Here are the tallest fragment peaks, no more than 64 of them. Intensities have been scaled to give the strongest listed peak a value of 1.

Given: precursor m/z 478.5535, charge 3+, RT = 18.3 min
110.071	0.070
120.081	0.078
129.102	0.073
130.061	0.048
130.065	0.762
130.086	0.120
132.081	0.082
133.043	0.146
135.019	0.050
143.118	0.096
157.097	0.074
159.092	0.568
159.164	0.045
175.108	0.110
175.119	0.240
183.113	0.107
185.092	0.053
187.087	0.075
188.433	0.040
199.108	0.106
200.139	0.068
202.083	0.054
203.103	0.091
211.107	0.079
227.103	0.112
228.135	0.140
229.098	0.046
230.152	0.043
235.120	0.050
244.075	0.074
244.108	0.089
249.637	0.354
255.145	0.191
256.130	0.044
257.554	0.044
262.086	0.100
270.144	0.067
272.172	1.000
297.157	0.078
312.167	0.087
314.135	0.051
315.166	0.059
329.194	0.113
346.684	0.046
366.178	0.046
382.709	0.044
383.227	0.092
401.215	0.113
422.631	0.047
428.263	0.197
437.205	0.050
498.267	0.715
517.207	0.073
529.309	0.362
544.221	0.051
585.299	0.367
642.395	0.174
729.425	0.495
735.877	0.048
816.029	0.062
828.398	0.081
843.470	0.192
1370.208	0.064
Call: TTC[Carbamidomethyl]TAAGWSPEPR
Estimated confidence: near certain
PTMs: carbamidomethylation on C3
Calculated monoisotopic mass: 1432.6405 Da
Precursor error: -1.3 ppm
Intensity explained: 50%
Backbone bonds with an ion: 7 of 12
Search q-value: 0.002
Interpreted peaks:
175.12 y1 +R
272.17 y2 +P
401.22 y3 +E
498.27 y4 +P
249.64 y4^2+
585.30 y5 +S
828.40 y7 +GW
203.10 b2 +TT
255.15 y2-NH3
185.09 b2-H2O
517.21 b5-H2O
175.11 a2
199.11 internal PE-CO
227.10 internal PE
244.08 internal TC[Carbamidomethyl]-H2O
244.11 internal GW
262.09 internal TC[Carbamidomethyl]
314.14 internal SPE
133.04 imm C(cam)
159.09 imm W

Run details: The enzyme used for digestion was trypsin. Mass spectrometer: Q Exactive.